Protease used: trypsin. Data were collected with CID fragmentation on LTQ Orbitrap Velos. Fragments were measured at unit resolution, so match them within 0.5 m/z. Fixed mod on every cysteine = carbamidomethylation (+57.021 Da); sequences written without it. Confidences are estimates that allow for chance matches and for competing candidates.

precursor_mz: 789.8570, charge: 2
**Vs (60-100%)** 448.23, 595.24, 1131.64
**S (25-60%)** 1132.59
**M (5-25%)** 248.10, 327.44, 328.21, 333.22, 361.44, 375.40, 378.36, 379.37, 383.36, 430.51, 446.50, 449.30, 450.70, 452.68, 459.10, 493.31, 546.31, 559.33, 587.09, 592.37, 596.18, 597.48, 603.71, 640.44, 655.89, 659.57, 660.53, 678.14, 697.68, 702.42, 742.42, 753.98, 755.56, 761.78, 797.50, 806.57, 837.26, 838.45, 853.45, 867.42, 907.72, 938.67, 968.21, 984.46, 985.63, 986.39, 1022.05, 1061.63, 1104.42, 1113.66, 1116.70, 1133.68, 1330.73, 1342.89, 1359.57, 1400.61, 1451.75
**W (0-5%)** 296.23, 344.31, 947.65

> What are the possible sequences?
SCSKFNLFFPTAC
Estimated probability: 99%

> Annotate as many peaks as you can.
[(248.10, "b(2)"), (333.22, "y(3)-H2O"), (448.23, "y(4)"), (449.30, "y(4) M+1"), (592.37, "b(5)-H2O"), (595.24, "y(5)"), (596.18, "y(5) M+1"), (742.42, "y(6)"), (837.26, "b(7)"), (838.45, "b(7) M+1"), (984.46, "b(8)"), (1113.66, "b(9)-H2O"), (1116.70, "y(9)"), (1131.64, "b(9)"), (1132.59, "b(9) M+1"), (1400.61, "b(12)")]

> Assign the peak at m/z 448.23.
The ion y(4) accounts for m/z 448.23: the last 4 residues (PTAC), charge 1+.